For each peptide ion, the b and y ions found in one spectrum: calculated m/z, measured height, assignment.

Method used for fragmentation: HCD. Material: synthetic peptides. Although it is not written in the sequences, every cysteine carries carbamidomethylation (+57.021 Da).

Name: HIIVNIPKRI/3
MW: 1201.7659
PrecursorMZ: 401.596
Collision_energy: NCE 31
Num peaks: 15
132.102 4 y1
251.150 32 b2
257.179 16 y4^2
288.203 7 y2
364.234 29 b3
416.298 12 y3
420.277 5 y7^2
463.303 24 b4
476.819 3 y8^2
513.351 100 y4
577.346 30 b5
626.435 4 y5
690.430 2 b6
740.478 14 y6
839.546 8 y7

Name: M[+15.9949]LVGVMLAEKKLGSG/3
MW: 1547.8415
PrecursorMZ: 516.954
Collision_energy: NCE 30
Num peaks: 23
163.071 7 y2
220.093 3 y3
261.127 29 b2
295.187 2 y6^2
333.177 5 y4
359.708 2 y7^2
360.195 22 b3
395.227 12 y8^2
417.217 3 b4
451.769 14 y9^2
461.272 15 y5
516.285 8 b5
517.289 59 y10^2
566.823 13 y11^2
589.367 18 y6
595.334 100 y12^2
644.868 98 y13^2
647.326 6 b6
701.410 20 y14^2
718.409 24 y7
789.446 40 y8
902.531 17 y9
1033.571 5 y10

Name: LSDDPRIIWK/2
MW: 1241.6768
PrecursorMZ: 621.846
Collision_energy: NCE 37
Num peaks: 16
147.113 23 y1
201.123 12 b2
333.192 19 y2
406.761 34 y6^2
431.177 5 b4
446.276 2 y3
559.360 2 y4
565.304 6 y9^2
684.331 5 b6
797.415 16 b7
812.514 100 y6
910.499 16 b8
927.541 2 y7
1042.568 2 y8
1096.579 4 b9
1129.600 9 y9

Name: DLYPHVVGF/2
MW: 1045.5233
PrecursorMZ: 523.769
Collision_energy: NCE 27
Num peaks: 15
166.086 35 y1
223.108 36 y2
229.118 55 b2
322.176 3 y3
363.184 2 b6^2
392.182 8 b3
409.713 19 y7^2
421.245 2 y4
558.303 30 y5
626.293 4 b5
655.356 100 y6
725.362 13 b6
818.420 83 y7
824.430 22 b7
881.452 10 b8

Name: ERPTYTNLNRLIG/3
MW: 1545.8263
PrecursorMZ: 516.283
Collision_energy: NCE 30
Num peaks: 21
189.123 17 y2
242.629 2 b4^2
286.151 10 b2
324.161 5 b5^2
343.221 3 y6^2
374.685 17 b6^2
383.204 2 b3
431.706 6 b7^2
458.309 12 y4
484.251 31 b4
488.248 7 b8^2
572.352 86 y5
623.320 97 b10^2
647.315 53 b5
679.862 100 b11^2
685.436 43 y6
736.404 7 b12^2
748.362 19 b6
799.478 38 y7
862.405 41 b7
900.526 7 y8